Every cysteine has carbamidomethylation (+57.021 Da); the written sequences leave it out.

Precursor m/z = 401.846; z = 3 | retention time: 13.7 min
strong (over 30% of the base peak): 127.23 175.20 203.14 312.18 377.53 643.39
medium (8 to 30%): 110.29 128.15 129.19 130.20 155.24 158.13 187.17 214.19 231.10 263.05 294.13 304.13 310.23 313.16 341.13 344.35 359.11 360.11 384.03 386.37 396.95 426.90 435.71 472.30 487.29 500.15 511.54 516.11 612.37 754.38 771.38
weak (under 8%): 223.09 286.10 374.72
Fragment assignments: 175.20 (y1+) | 312.18 (y2+) | 214.19 (y3++) | 643.39 (y5+) | 771.38 (y6+) | 386.37 (y6++) | 435.71 (y7++) | 203.14 (b2+) | 158.13 (y1-NH3+) | 754.38 (y6-NH3+) | 426.90 (y7-H2O++)
Peptide: AMMVQSEDHR
ID confidence: confident
Mods: none
Chemical formula: C47H78N16O17S2
Protein match: Serine--glyoxylate aminotransferase (KEC54_10185, A0AAX3WMZ9)
Position in protein: 27-36
Taxon: Methylorubrum extorquens
Neutral mass: 1202.516 Da
Order taken from the database: A1-M2, S6-E7

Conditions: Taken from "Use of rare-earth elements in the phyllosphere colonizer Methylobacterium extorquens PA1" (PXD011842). The sample was sourced from Methylorubrum extorquens PA1. Recorded for this sample: strain: PA1; material: bacterial cells. The protease used was trypsin. Instrument: Orbitrap Fusion; fragmentation: HCD. Fragments were measured at unit resolution, so match them within 0.5 m/z.